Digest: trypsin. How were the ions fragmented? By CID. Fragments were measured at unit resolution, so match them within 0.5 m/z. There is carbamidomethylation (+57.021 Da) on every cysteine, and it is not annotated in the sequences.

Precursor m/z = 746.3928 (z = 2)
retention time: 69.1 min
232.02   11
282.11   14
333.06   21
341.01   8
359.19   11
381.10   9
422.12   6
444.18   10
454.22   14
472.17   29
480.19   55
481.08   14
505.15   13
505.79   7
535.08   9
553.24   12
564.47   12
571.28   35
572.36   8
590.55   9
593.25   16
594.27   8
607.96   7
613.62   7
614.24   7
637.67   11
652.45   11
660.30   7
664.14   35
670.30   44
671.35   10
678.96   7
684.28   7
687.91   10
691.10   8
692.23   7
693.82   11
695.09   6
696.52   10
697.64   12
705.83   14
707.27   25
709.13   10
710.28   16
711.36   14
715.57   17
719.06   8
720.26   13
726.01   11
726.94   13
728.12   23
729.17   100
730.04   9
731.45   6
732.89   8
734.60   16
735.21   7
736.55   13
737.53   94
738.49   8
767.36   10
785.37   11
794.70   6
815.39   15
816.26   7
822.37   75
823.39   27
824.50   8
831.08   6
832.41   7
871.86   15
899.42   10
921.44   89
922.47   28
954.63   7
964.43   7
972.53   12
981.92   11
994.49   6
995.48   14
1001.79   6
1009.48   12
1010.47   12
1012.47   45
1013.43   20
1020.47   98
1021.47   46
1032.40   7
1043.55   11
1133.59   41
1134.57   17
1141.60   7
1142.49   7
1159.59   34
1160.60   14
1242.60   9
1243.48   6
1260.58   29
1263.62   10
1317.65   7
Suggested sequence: GDSVIVVDNLFTGR (very high, 99%)
Mods: none; Error: -1.2 ppm; Intensity explained: 60%; Backbone bonds with an ion: 11 of 13; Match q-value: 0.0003
Marked peaks: y3 = 333.06 | y4 = 480.19 | y5 = 593.25 | y6 = 707.27 | y7 = 822.37 | y8 = 921.44 | y9 = 1020.47 | y10 = 1133.59 | y12 2+ = 660.30 | b4 = 359.19 | b5 = 472.17 | b6 = 571.28 | b7 = 670.30 | b8 = 785.37 | b9 = 899.42 | b10 = 1012.47 | b11 = 1159.59 | b12 = 1260.58 | b13 = 1317.65 | b4-H2O = 341.01 | b5-H2O = 454.22 | b6-H2O = 553.24 | b8-H2O = 767.36 | b10-H2O = 994.49 | b10-NH3 = 995.48 | b11-H2O = 1141.60 | b12-H2O = 1242.60 | a5 = 444.18 | a3 or y2 = 232.02 | precursor-H2O 2+ = 737.53 | y4 13C = 481.08 | b6 13C = 572.36 | y5 13C = 594.27 | b7 13C = 671.35 | y7 13C = 823.39 | y8 13C = 922.47 | b10 13C = 1013.43 | y9 13C = 1021.47 | y10 13C = 1134.57 | b11 13C = 1160.60